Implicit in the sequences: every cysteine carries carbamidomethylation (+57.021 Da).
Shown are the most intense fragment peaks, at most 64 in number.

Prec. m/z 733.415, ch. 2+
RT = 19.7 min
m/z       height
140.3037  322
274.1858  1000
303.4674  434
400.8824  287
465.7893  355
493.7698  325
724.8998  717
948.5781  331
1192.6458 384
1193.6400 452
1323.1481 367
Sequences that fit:
1. KLSQLAHREEVR, probability 0.60
2. something else, probability 0.40
Annotation: 274.1858 -> y2, 724.8998 -> precursor-NH3++, 1192.6458 -> b10, 1193.6400 -> b10 13C

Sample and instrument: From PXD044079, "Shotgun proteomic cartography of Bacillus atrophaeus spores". Source species: Bacillus atrophaeus ATCC 9372. Recorded for this sample: strain: ATCC 9372; material: spores; extract: SDS-PAGE single band, trypsin digest. Digested with trypsin. For these measurements the instrument was Q Exactive HF.